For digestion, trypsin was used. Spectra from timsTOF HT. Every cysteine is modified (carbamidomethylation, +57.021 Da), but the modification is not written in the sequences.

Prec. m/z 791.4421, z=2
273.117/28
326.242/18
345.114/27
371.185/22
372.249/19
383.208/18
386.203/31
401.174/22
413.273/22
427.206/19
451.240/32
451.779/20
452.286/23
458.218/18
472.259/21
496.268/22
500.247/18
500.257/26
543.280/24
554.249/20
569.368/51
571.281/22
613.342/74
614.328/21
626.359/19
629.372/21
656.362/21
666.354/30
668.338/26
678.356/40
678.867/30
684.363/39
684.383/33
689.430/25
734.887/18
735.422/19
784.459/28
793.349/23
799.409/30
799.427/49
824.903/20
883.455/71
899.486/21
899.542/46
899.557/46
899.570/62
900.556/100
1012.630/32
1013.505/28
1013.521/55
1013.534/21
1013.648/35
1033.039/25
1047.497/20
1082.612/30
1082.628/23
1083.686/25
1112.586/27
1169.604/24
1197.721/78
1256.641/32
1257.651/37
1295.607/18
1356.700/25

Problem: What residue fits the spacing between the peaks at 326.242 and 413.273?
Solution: Spacing 87.031 -> serine (S), residue mass 87.032.

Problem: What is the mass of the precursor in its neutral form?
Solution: 1580.870 Da, obtained as 2 × (m/z − 1.00728).

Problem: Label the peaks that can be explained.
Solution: 500.257 (y4) | 613.342 (y5 +L) | 799.427 (y6 +W) | 1013.521 (y8 +DV) | 1112.586 (y9 +V) | 1169.604 (y10 +G) | 1256.641 (y11 +S) | 678.356 (y12++ +V) | 734.887 (y13++ +L) | 326.242 (b3 +LLV) | 413.273 (b4 +S) | 569.368 (b6 +GV) | 684.383 (b7 +D) | 1082.628 (b10 +VWL) | 452.286 (b5-H2O) | 500.247 (int. VDVW) | 1257.651 (y11 iso1)

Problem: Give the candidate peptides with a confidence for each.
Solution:
1) LLVSGVDVWLNNPR (confidence 99%)